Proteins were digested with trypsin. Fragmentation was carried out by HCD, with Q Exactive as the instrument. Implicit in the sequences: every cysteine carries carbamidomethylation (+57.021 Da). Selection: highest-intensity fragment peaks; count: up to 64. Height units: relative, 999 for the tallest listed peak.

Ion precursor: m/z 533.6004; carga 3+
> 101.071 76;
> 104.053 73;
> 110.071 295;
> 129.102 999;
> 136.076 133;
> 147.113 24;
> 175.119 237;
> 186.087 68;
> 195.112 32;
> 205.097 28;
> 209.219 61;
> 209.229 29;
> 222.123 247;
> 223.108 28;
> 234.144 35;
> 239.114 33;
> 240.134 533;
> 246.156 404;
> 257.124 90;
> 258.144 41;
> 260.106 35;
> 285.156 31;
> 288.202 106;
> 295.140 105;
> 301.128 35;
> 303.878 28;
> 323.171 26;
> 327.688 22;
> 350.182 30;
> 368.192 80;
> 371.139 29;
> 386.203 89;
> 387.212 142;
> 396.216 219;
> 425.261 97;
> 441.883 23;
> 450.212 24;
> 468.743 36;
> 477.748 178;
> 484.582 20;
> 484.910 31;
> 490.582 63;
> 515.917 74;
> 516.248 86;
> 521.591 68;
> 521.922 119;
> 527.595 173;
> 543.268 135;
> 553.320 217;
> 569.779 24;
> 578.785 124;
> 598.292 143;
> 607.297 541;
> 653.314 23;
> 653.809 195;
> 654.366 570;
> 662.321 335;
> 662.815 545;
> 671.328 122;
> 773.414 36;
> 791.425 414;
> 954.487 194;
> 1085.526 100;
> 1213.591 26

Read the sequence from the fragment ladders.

The uncharged mass of the precursor at m/z 533.6004 (3+) is 1597.779 Da.

In the y series, reading runs from the C-terminus and begins at water plus a proton (19.018):
y1 175.119: +156.101 = R
y2 288.202: +113.083 = L/I
y3 425.261: +137.059 = H
y4 553.320: +128.059 = Q
y5 654.366: +101.046 = T
y6 791.425: +137.059 = H
y7 954.487: +163.062 = Y
y8 1085.526: +131.039 = M
y 1213.591: +128.065 = a gap that may be Q, or A + G (this step gives no order)
From the final y ion to the whole peptide (MH+): 385.20 = an open gap

b ladder as read from the N-terminus, with a proton (1.007) as the base:
b2 258.144: +257.137 = a gap that may be E + K, or R + T (this step gives no order)
b3 386.203: +128.059 = Q

What the steps support is [257.137]Q[128.065]MYHTQHLR; they leave the rest open. Read L as L or I.

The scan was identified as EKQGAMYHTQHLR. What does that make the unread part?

257.137 = EK (calculated 257.138)
128.065 = GA (calculated 128.059)
The whole peptide comes to 1597.778 Da, against 1597.779 measured.

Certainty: confident
Peak labels: 101.071 imm Q, 104.053 imm M, 110.071 imm H, 136.076 imm Y, 175.119 y1, 186.087 int QG, 239.114 int HT, 240.134 b2-H2O, 257.124 int QGA, 258.144 b2, 260.106 int GAM, 288.202 y2, 301.128 int YH, 327.688 y5^2, 368.192 b3-H2O, 386.203 b3, 387.212 y6-H2O^2, 396.216 y6^2, 425.261 y3, 468.743 y7-H2O^2, 477.748 y7^2, 490.582 y12^3, 527.595 prec-H2O^3, 543.268 y8^2, 553.320 y4, 569.779 y9-H2O^2, 578.785 y9^2, 598.292 y10-H2O^2, 607.297 y10^2, 654.366 y5, 662.321 y11-H2O^2, 662.815 y11-NH3^2, 671.328 y11^2, 773.414 y6-H2O, 791.425 y6, 954.487 y7, 1085.526 y8, 1213.591 y10